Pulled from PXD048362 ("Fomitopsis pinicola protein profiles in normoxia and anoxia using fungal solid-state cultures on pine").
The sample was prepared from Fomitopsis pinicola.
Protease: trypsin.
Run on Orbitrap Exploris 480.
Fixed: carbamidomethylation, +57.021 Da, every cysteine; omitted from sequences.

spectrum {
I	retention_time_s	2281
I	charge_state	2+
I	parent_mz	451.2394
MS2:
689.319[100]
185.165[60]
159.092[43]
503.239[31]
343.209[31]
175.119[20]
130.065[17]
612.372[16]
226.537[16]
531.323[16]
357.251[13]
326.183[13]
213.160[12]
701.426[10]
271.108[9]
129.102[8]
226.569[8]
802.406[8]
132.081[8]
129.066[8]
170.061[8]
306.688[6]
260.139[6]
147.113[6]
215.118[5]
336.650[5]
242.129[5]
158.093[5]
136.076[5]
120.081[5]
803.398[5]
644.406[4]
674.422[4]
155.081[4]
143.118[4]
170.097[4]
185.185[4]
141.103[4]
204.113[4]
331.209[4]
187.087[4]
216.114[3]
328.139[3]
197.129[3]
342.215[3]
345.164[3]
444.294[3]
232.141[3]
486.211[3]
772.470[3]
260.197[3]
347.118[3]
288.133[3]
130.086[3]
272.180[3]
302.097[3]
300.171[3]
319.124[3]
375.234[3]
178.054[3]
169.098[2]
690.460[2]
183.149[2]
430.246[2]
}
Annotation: 141.10 is internal PA-28; 158.09 is y1-17; 159.09 is immonium W; 169.10 is internal PA; 175.12 is y1; 185.17 is a2; 213.16 is b2; 300.17 is internal IW; 319.12 is internal WC-28; 326.18 is y3-17; 336.65 is y5-17^2; 343.21 is y3; 345.16 is y5^2; 347.12 is internal WC; 486.21 is y4-17; 503.24 is y4; 689.32 is y5; 802.41 is y6
Possible identities:
- VIWCPAR, probability 98%
Chemical formula: C41H64N12O9S
Precursor mass error: +0.3 ppm
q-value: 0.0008
Likely also present: AGAGLSLVGR/2 at m/z 450.77, with 129.07 is b2; 232.14 is y2; 331.21 is y3; 444.29 is y4; 531.32 is y5; 644.41 is y6; 772.47 is y8